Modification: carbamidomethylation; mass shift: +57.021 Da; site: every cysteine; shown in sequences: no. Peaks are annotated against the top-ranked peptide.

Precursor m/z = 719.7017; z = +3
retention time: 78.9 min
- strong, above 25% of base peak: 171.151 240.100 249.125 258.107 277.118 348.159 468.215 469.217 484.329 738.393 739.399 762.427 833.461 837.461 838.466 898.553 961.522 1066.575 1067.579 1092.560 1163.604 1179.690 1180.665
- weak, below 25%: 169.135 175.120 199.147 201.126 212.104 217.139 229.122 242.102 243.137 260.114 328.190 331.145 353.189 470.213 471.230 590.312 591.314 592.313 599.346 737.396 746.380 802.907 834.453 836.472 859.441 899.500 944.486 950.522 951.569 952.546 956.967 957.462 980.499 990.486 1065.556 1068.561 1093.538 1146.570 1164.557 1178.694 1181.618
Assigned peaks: 175.12 [y1] | 739.40 [y6] | 990.49 [y8] | 956.97 [y16++] | 217.14 [a2] | 957.46 [y16++ isotope]
Rank 1: IMDYSLLMSIHNIDHAQR
Estimated probability: 0.60
Observed mass: 2156.083 Da

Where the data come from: Sample species: Homo sapiens. Conditions of this sample: strain: HK-2; material: cells. Digestion protease: trypsin. Setup: Q Exactive, HCD.